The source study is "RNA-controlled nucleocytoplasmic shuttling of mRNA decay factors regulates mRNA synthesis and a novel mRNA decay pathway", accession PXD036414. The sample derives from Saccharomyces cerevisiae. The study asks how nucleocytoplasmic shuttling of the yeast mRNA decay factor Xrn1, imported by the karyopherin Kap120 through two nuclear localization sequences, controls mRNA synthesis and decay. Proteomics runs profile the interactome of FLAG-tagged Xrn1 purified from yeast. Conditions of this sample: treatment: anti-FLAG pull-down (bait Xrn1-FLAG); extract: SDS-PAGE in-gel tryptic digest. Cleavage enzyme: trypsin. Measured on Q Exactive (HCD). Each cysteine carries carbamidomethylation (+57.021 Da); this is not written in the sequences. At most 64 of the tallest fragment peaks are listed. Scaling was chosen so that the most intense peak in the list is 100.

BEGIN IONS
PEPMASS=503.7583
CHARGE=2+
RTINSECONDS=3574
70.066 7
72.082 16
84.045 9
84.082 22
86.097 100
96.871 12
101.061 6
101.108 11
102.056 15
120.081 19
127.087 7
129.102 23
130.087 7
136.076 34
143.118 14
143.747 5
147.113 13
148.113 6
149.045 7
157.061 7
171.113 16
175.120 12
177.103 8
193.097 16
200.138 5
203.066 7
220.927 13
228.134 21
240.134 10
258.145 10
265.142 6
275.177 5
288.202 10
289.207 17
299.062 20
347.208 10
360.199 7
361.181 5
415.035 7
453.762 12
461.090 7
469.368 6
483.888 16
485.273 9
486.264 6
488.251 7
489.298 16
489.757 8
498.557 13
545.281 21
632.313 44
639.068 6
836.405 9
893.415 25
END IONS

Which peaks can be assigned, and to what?
* 175.120 = y1 +R
* 360.199 = y3 +GQ
* 545.281 = y5 +GQ
* 632.313 = y6 +S
* 836.405 = y8 +GF
* 893.415 = y9 +G
* 171.113 = b2 +LG
* 228.134 = b3 +G
* 143.118 = a2
* 200.138 = a3
* 84.045 = Q-NH3 immonium
* 86.097 = L/I immonium
* 120.081 = F immonium

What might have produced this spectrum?
LGGFSGQGQR
Match probability: 0.99

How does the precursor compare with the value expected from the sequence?
Since the calculated m/z is 503.7569, the error works out to +2.8 ppm.

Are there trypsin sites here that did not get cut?
No missed sites.

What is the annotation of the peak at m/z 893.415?
It is y9 at m/z 893.415: the last 9 residues (GGFSGQGQR), charge 1+.

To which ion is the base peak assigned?
m/z 86.097 is due to L/I immonium, that is, the immonium ion of leucine or isoleucine.